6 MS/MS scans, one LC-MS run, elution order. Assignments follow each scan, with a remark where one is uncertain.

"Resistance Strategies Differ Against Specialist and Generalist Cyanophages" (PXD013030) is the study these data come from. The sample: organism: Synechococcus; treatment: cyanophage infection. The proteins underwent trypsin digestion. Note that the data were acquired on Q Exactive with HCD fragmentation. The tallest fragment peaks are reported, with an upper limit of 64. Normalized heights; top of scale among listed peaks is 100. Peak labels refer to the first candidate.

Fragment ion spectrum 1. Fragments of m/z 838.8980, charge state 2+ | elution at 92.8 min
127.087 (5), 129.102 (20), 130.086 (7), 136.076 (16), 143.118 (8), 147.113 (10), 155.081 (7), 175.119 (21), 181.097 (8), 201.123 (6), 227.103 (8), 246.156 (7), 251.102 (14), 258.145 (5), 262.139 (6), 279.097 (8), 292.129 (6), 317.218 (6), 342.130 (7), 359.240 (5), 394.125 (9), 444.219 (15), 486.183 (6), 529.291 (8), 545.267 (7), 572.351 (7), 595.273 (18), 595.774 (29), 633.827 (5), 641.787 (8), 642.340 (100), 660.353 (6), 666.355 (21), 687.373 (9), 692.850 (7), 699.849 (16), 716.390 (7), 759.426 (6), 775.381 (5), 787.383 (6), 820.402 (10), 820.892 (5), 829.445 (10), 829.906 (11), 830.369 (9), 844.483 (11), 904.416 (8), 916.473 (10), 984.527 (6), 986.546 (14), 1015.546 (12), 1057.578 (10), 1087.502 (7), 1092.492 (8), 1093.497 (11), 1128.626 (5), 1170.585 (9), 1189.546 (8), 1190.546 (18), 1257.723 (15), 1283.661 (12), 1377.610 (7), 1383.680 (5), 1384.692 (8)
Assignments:
175.119	y(1) +R
246.156	y(2) +A
359.240	y(3) +L
572.351	y(5) +NV
687.373	y(6) +D
986.546	y(8) +NK(+57.02)
1057.578	y(9) +A
529.291	y(9)^2
1283.661	y(11) +PE
642.340	y(11)^2
699.849	y(12)^2 +D
279.097	b(2) +DY
394.125	b(3) +D
633.827	y(11)-17^2
251.102	a(2)
342.130	int(DPE)
136.076	immonium Y
What it could be: {"DYDPEANK(+57.02)DNVLAR": "moderate"}

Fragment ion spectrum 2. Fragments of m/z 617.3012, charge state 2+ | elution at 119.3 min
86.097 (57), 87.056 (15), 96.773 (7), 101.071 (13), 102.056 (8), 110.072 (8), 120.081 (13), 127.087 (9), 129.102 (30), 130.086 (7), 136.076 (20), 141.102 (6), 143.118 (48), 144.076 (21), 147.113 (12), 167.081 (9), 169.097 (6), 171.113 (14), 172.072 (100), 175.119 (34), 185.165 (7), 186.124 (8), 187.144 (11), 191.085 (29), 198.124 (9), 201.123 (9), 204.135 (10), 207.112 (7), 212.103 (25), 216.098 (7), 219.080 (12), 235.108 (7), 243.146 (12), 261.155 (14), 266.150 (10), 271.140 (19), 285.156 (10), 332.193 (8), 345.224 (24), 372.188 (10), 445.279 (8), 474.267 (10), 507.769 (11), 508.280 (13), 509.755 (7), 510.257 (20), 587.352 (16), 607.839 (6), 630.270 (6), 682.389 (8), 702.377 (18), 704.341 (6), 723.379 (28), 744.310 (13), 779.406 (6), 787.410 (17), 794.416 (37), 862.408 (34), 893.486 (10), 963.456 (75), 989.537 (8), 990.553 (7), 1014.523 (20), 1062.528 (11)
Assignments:
175.119	y(1) +R
345.224	y(3) +GL
474.267	y(4) +E
587.352	y(5) +L
702.377	y(6) +D
862.408	y(7) +C(+57.02)
963.456	y(8) +T
1062.528	y(9) +V
172.072	b(2) +(+57.02)-GG
271.140	b(3) +V
372.188	b(4) +T
87.056	a(1)
144.076	a(2)
243.146	a(3)
143.118	int(GL-28)
171.113	int(GL)
201.123	int(VT)
86.097	immonium L/I
102.056	immonium E
What it could be: {"(+57.02)-GGVTC(+57.02)DLEGLR": "moderate"}

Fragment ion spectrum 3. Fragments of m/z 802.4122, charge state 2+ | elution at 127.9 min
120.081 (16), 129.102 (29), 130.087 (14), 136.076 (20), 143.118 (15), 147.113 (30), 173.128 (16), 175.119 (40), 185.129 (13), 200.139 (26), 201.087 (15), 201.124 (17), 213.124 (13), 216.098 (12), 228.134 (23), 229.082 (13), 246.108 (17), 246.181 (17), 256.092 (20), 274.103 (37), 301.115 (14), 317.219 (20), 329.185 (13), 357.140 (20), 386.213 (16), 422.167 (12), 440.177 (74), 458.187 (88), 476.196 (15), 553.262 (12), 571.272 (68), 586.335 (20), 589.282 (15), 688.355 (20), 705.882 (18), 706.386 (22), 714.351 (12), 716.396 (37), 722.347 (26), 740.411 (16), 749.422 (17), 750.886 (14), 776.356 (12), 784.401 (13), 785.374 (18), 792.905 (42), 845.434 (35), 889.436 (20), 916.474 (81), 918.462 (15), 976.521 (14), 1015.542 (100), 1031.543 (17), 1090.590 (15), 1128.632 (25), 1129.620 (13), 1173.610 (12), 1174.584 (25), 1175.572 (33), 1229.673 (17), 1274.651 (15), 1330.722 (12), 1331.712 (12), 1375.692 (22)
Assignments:
147.113	y(1) +K
246.181	y(2) +V
317.219	y(3) +A
716.396	y(7)
845.434	y(8) +E
916.474	y(9) +A
1015.542	y(10) +V
1128.632	y(11) +I
1229.673	y(12) +T
1330.722	y(13) +T
274.103	b(2) +(+57.02)-DT
476.196	b(4) +TT
589.282	b(5) +I
688.355	b(6) +V
129.102	y(1)-18
130.087	y(1)-17
256.092	b(2)-18
357.140	b(3)-18
458.187	b(4)-18
571.272	b(5)-18
246.108	a(2)
201.087	int(AE)
301.115	int(EGN)
What it could be: {"(+57.02)-DTTTIVAEGNEVAVK": "low", "D(+57.02)TTTIVAEGNEVAVK": "very low"}

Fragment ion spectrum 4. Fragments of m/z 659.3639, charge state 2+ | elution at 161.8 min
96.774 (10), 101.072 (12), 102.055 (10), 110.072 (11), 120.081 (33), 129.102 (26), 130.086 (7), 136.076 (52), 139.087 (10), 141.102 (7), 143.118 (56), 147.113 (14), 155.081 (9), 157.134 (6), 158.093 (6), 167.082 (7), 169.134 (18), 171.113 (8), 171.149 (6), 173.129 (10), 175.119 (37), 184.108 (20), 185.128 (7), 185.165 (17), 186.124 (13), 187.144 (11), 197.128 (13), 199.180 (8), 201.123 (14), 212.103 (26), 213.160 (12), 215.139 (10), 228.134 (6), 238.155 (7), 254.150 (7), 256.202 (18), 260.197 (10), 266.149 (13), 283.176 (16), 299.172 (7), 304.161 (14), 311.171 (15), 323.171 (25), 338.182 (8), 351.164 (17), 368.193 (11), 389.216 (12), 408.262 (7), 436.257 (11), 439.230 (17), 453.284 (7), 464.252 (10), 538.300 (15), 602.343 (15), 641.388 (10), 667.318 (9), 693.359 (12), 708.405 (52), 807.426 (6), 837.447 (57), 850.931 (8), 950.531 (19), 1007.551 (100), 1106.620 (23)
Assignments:
175.119	y(1) +R
338.182	y(2) +Y
439.230	y(3) +T
538.300	y(4) +V
708.405	y(6) +GL
837.447	y(7) +E
950.531	y(8) +L
1007.551	y(9) +G
1106.620	y(10) +V
602.343	y(11)^2 +P
212.103	b(2) +(+57.02)-GP
311.171	b(3) +V
368.193	b(4) +G
158.093	y(1)-17
184.108	a(2)
283.176	a(3)
143.118	int(GL-28)
169.134	int(PV-28)
171.113	int(GL)
173.129	int(VT-28)
185.165	int(LV-28)
197.128	int(PV)
201.123	int(VT)
213.160	int(LV)
254.150	int(PVG)
102.055	immonium E
136.076	immonium Y
What it could be: {"(+57.02)-GPVGLEGLVTYR": "moderate"}

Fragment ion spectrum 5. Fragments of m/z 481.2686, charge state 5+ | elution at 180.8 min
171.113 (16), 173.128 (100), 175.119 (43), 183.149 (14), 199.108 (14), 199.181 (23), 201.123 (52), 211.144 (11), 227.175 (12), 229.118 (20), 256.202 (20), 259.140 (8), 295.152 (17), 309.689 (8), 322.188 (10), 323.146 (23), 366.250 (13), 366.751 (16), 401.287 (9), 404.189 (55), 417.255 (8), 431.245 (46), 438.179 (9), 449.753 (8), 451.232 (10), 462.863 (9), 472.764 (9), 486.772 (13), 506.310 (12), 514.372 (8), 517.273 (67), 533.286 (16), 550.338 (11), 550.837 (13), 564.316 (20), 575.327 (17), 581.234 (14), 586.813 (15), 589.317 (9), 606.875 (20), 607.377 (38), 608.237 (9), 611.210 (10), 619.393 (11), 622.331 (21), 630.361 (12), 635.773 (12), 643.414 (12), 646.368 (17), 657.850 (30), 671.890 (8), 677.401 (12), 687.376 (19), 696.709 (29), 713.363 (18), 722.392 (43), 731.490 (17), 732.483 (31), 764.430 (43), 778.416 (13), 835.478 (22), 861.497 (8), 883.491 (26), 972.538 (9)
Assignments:
175.119	y(1) +R
417.255	y(4) +GGK
575.327	y(6) +SA
722.392	y(7) +F
835.478	y(8) +L
972.538	y(9) +H
486.772	y(9)^2
586.813	y(11)^2 +AE
622.331	y(12)^2 +A
657.850	y(13)^2 +A
778.416	y(15)^2 +LQ
883.491	y(17)^2 +PI
696.709	y(21)^3
201.123	b(2) +SL
713.363	y(14)-17^2
173.128	a(2)
323.146	int(GAGH)
451.232	int(AEHL)
What it could be: {"SLIGAGHPILQAAAEHLFSAGGKR via the M+1 peak": "very high"}
Modifications: none
Elemental formula: C107H173N33O30
Calculated monoisotopic mass: 2400.3026 Da
Order taken from the database: S1-L2, G4-H7, P8-I9, L10-Q11, A14-E15, S19-A20, G21-K23

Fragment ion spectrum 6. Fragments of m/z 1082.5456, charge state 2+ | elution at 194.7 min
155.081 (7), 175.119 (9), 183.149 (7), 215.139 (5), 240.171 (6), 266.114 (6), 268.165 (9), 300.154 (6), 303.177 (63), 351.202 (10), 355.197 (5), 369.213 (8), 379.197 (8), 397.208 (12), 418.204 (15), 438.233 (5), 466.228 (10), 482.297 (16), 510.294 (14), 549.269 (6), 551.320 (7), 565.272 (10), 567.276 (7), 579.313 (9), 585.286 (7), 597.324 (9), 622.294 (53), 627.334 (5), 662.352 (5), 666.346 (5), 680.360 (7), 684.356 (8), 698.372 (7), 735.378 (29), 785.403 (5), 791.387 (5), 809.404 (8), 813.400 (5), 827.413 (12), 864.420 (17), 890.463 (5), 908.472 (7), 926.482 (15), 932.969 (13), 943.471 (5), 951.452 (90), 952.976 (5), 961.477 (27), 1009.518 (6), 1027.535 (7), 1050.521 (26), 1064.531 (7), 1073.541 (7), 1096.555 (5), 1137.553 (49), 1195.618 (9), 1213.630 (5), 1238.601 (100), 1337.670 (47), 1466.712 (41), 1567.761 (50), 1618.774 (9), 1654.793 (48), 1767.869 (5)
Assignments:
175.119	y(1) +R
1337.670	y(11)
1466.712	y(12) +E
932.969	y(16)^2
961.477	y(17)^2 +G
300.154	b(3) +LEG
585.286	b(6) +LN(+0.98)G
698.372	b(7) +L
827.413	b(8) +E
1618.774	y(14)-18
952.976	y(17)-17^2
567.276	b(6)-18
680.360	b(7)-18
809.404	b(8)-18
215.139	a(2)
1073.541	parent-18^2
What it could be: {"LEGLN(+0.98)GLEAPLLIC(+57.02)NEDHR": "low"}